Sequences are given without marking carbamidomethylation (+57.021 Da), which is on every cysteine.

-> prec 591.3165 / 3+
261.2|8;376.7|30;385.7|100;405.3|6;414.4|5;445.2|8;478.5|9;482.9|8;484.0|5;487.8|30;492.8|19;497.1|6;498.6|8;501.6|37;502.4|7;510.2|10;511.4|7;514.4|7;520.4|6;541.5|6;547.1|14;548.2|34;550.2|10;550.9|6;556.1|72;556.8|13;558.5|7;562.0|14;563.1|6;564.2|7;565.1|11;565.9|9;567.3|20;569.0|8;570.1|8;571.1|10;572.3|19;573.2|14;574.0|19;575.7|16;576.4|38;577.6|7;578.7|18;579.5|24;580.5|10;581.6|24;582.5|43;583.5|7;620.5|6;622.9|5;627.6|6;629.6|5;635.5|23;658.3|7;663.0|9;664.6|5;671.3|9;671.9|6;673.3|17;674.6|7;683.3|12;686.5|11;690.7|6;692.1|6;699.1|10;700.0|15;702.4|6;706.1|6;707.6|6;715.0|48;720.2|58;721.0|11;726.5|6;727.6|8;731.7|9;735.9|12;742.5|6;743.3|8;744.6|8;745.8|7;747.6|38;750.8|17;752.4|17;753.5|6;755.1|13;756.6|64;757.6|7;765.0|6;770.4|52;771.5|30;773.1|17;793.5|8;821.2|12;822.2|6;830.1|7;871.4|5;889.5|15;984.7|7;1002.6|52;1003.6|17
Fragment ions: none made
Suggested sequence: no reliable match
Neutral mass: 1770.928 Da

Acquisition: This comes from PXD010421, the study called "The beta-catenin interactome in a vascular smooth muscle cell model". Biological source: Rattus norvegicus. Sample conditions: strain: A10 (ATCC CRL-1476); material: aortic vascular smooth muscle cells; medium: high glucose DMEM with 10% fetal bovine serum; treatment: rabbit serum control pull-down; extract: immunoprecipitate eluate. The digest was prepared with trypsin. The spectra come from LTQ Orbitrap Elite, and fragmentation was by CID. Fragment m/z values are accurate only to about 0.5.